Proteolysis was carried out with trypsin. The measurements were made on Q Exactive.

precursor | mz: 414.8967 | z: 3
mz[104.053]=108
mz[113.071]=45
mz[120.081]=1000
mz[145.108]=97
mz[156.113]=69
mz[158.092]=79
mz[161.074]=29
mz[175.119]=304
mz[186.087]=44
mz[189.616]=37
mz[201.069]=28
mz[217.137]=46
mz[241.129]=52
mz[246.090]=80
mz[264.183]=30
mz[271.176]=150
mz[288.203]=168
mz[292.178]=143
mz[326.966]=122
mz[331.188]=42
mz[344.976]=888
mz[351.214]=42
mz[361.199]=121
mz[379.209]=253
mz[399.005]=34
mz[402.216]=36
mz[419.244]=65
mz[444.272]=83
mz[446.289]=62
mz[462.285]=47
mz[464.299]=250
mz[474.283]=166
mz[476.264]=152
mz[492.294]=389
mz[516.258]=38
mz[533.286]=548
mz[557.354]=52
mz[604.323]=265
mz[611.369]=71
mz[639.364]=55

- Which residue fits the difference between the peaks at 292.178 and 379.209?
  The spacing comes out at 87.031. That corresponds to serine (S), residue mass 87.032.

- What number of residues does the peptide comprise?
  Peptide length = 10 residues.

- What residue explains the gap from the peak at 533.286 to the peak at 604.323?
  With a residue mass of 71.037, alanine (A) matches the gap of 71.037.

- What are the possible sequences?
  {"(itraq4)-FSLFAGGMLR": "confident"}

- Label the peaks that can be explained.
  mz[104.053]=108 immonium M
mz[113.071]=45 n/a
mz[120.081]=1000 immonium F
mz[145.108]=97 tag ion
mz[156.113]=69 n/a
mz[158.092]=79 y1-17
mz[161.074]=29 n/a
mz[175.119]=304 y1
mz[186.087]=44 int. AGG
mz[189.616]=37 n/a
mz[201.069]=28 n/a
mz[217.137]=46 n/a
mz[241.129]=52 n/a
mz[246.090]=80 int. GGM
mz[264.183]=30 a1
mz[271.176]=150 y2-17
mz[288.203]=168 y2
mz[292.178]=143 b1
mz[326.966]=122 n/a
mz[331.188]=42 n/a
mz[344.976]=888 n/a
mz[351.214]=42 a2
mz[361.199]=121 b2-18
mz[379.209]=253 b2
mz[399.005]=34 n/a
mz[402.216]=36 y3-17
mz[419.244]=65 y3
mz[444.272]=83 n/a
mz[446.289]=62 n/a
mz[462.285]=47 n/a
mz[464.299]=250 a3
mz[474.283]=166 b3-18
mz[476.264]=152 y4
mz[492.294]=389 b3
mz[516.258]=38 y5-17
mz[533.286]=548 y5
mz[557.354]=52 n/a
mz[604.323]=265 y6
mz[611.369]=71 a4
mz[639.364]=55 b4

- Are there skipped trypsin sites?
  Missed sites: 0.

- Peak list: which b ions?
  b1, b2, b3 and b4.